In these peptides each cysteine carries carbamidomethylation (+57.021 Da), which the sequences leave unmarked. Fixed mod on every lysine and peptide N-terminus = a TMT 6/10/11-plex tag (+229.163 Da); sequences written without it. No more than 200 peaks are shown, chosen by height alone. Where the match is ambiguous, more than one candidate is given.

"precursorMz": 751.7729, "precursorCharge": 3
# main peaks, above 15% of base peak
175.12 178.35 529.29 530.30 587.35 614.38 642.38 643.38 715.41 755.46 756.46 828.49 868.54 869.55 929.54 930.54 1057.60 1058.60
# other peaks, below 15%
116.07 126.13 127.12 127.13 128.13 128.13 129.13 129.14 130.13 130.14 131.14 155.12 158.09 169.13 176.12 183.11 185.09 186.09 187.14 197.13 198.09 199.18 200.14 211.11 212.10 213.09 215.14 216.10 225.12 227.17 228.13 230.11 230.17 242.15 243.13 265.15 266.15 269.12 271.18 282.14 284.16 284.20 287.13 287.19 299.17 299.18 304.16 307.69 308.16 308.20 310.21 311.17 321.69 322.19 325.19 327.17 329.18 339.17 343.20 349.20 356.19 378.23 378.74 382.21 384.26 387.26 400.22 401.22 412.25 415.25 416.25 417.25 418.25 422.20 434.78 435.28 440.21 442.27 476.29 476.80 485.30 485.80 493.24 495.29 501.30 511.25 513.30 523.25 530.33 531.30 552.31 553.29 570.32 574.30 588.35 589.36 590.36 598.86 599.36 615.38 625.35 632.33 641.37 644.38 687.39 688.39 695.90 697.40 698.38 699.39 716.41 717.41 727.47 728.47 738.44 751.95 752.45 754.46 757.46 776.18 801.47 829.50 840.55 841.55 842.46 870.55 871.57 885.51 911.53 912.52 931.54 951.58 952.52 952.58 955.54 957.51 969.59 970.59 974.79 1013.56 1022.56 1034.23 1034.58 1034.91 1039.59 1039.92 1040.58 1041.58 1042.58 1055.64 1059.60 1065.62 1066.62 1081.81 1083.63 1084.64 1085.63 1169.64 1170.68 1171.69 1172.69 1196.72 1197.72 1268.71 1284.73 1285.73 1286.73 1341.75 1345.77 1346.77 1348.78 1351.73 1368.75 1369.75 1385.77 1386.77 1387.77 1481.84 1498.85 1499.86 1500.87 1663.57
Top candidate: GQNLLLTNLQTIQGILER
Estimated confidence: 99%
PTMs: only the fixed ones | Precursor error: -3.8 ppm | Share of listed intensity explained: 82% | Neutral mass: 2252.297 Da
Peak labels: 642.38 b4+ | 755.46 b5+ | 529.29 b3+ | 756.46 b5+ isotope | 929.54 y8+ | 175.12 y1+ | 643.38 b4+ isotope | 868.54 b6+ | 587.35 y5+ | 614.38 a4+ | 1057.60 y9+ | 930.54 y8+ isotope | 715.41 y6+ | 828.49 y7+ | 1058.60 y9+ isotope | 530.30 b3+ isotope | 869.55 b6+ isotope | 1083.63 b8+ | 417.25 y3+ | 727.47 a5+ | 415.25 b2+ | 1040.58 y9-NH3+ | 698.38 y6-NH3+ | 216.10 int. TN | 716.41 y6+ isotope | 829.50 y7+ isotope | 1084.64 b8+ isotope | 969.59 b7+ | 1170.68 y10+ | 400.22 y3-NH3+ | 588.35 y5+ isotope | 299.17 int. IQG | 1041.58 y9-NH3+ isotope | 215.14 int. LT | 329.18 int. LTN | 187.14 int. LT-CO | 1284.73 y11+ | 615.38 a4+ isotope | 951.58 b7-H2O+ | 212.10 int. QT-H2O | 1039.59 y9-H2O+ | 304.16 y2+ | 230.17 cleaved tag | 1285.73 y11+ isotope | 243.13 int. LE | 1385.77 y12+ | 757.46 b5+ 2nd isotope | 1386.77 y12+ isotope | 200.14 int. NL-CO | 242.15 int. LQ | 931.54 y8+ 2nd isotope | 970.59 b7+ isotope | 1171.69 y10+ isotope | 343.20 int. LQT | 501.30 a3+ | 228.13 int. NL | 197.13 int. LT-H2O | 697.40 y6-H2O+ | 129.13 reporter ion | 1059.60 y9+ 2nd isotope | 287.13 y2-NH3+ | 644.38 b4+ 2nd isotope | 325.19 int. LQT-H2O | 158.09 y1-NH3+ | 186.09 int. QG | 530.33 y4+ | 131.14 reporter ion | 840.55 a6+ | 128.13 reporter ion | 128.13 reporter ion | 1369.75 y12-NH3+ isotope | 129.14 reporter ion | 728.47 a5+ isotope | 1196.72 b9+ | 199.18 int. LL-CO | 311.17 int. LTN-H2O | 287.19 b1+ | 130.14 reporter ion | 418.25 y3+ isotope | 699.39 y6-NH3+ isotope | 127.13 reporter ion | 717.41 y6+ 2nd isotope | 230.11 int. QT | 952.58 b7-H2O+ isotope | 1065.62 b8-H2O+ | 442.27 int. LLTN | 870.55 b6+ 2nd isotope | 1368.75 y12-NH3+ | 513.30 y4-NH3+ | 1197.72 b9+ isotope | 1085.63 b8+ 2nd isotope | 356.19 int. QNL | 416.25 b2+ isotope | 1387.77 y12+ 2nd isotope | 130.13 reporter ion | 412.25 int. IQGI | 911.53 y8-H2O+ | 1066.62 b8-H2O+ isotope | 387.26 a2+ | 1286.73 y11+ 2nd isotope | 401.22 y3-NH3+ isotope | 227.17 int. LL | 570.32 y5-NH3+ | 126.13 reporter ion | 198.09 int. TN-H2O | 127.12 reporter ion | 1055.64 a8+ | 1172.69 y10+ 2nd isotope | 738.44 b5-NH3+ | 225.12 int. LE-H2O | 841.55 a6+ isotope | 1481.84 y13-NH3+ | 1498.85 y13+ | 349.20 y6-H2O++ | 531.30 b3+ 2nd isotope | 284.20 int. GIL | 912.52 y8-NH3+ | 1500.87 y13+ 2nd isotope | 625.35 b4-NH3+ | 1499.86 y13+ isotope | 176.12 y1+ isotope | 589.36 y5+ 2nd isotope | 1042.58 y9-NH3+ 2nd isotope
Probable second peptide in the scan: ECLPLIIFLR [z=2] - 632.33 b3+ | 842.46 b5+ | 871.57 y7+ | 955.54 b6+

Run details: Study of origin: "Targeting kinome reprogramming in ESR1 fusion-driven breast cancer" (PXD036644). Species in the dataset: Homo sapiens and Mus musculus. The enzyme used for digestion was trypsin. The fragmentation method was HCD, and the measurements were made on LTQ Orbitrap.